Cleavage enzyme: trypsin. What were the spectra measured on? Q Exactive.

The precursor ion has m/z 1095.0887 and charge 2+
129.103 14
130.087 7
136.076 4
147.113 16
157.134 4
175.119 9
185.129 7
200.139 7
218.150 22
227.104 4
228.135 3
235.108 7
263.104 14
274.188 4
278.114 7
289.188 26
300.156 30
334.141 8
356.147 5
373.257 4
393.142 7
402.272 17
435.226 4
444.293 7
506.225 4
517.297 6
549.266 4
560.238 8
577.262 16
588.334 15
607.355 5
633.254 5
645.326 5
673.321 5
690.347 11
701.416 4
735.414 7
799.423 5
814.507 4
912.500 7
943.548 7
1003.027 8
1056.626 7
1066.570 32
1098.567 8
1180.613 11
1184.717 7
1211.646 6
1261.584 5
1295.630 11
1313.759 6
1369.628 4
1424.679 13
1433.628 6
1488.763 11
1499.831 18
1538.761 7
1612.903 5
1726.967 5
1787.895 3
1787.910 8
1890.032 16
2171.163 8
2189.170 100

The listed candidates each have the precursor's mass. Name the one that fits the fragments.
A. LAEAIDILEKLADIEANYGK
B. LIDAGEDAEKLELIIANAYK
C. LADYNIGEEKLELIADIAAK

C
Matched b and y ions: 3 for A, 1 for B and 23 for C.

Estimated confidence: 99%
Peak labels:
129.103  y1-H2O
130.087  y1-NH3
136.076  imm(Y)
147.113  y1
157.134  a2
185.129  b2
200.139  y2-H2O
218.150  y2
228.135  int(NI)
278.114  int(YN)
289.188  y3
300.156  b3
393.142  int(DYN)
402.272  y4
506.225  int(DYNI)
517.297  y5
549.266  a5
560.238  b5-NH3
577.262  b5
588.334  y6
673.321  b6-NH3
690.347  b6
701.416  y7
814.507  y8
943.548  y9
1003.027  y18++
1056.626  y10
1184.717  y11
1313.759  y12
1488.763  b13
1499.831  y14
1612.903  y15
1726.967  y16
1787.910  b16
1890.032  y17
2189.170  precursor